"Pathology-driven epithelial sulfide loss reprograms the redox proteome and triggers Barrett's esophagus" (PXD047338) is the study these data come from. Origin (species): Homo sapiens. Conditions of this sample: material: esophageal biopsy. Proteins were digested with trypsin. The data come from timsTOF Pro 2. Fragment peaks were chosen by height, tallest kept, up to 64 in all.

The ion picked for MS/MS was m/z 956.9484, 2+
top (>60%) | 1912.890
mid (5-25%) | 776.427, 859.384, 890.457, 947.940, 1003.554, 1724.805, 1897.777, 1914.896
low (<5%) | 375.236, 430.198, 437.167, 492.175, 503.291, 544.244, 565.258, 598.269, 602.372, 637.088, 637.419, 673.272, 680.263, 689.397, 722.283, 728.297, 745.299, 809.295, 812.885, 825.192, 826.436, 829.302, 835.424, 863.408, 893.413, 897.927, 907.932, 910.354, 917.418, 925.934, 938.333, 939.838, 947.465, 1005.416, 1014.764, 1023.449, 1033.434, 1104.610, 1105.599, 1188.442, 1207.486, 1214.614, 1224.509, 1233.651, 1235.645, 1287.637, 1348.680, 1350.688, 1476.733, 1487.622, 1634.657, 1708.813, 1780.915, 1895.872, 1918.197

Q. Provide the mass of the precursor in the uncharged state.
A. 1911.882 Da [(m/z − 1.00728) × 2].

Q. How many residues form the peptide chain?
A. Residue count: 17.

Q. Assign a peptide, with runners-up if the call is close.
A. TSTM(+15.99)QDETLNSSVQSIR, confident, 99%

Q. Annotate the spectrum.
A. 375.236 (y3), 437.167 (b4), 492.175 (TM(+15.99)QD internal), 503.291 (y4), 602.372 (y5), 680.263 (b6), 689.397 (y6), 745.299 (b7-64), 776.427 (y7), 809.295 (b7), 890.457 (y8), 897.927 (y16-17^2), 910.354 (b8), 947.940 (p-18^2), 1003.554 (y9), 1005.416 (b9-18), 1023.449 (b9), 1104.610 (y10), 1207.486 (b11-17), 1224.509 (b11), 1233.651 (y11), 1348.680 (y12), 1476.733 (y13), 1724.805 (y15), 1912.890 (p)

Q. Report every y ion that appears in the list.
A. y3, y4, y5, y6, y7, y8, y9, y10, y11, y12, y13 and y15.